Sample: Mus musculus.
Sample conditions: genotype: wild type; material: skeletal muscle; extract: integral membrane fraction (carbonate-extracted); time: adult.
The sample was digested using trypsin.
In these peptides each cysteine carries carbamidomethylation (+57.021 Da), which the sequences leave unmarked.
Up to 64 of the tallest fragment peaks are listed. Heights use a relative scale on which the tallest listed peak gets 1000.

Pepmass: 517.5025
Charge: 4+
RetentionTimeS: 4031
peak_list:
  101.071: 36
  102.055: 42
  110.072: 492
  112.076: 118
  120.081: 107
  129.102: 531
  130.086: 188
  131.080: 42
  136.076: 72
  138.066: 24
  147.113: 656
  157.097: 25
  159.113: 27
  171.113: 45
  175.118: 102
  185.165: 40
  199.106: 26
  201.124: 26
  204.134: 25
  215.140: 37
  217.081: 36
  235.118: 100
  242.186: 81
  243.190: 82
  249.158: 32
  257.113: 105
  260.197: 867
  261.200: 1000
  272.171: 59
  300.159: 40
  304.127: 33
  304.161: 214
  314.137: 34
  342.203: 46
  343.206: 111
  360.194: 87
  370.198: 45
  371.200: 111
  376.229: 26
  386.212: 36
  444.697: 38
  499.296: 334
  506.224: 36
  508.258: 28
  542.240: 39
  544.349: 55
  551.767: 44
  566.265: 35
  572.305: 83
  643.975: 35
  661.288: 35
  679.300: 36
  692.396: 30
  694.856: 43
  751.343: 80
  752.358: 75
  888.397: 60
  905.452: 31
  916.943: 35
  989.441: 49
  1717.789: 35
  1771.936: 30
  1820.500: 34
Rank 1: HPTDLDASKITHGQFDER (99%)
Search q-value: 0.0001
Species: Mus musculus
Precursor neutral mass: 2065.981 Da
Order taken from the database: T3-L5, A7-K9, G13-Q14, F15-D16
What each peak is: y1 = 175.118, y2 = 304.161, y4 = 566.265, y6 = 751.343, y7 = 888.397, y7^2 = 444.697, y8 = 989.441, y9^2 = 551.767, y12^2 = 694.856, y13^2 = 752.358, y16^2 = 916.943, y17^3 = 643.975, b2 = 235.118, b6 = 679.300, b10^3 = 360.194, b6-H2O = 661.288, internal PTD = 314.137, Imm-Q = 101.071, Imm-E = 102.055, Imm-H = 110.072, Imm-F = 120.081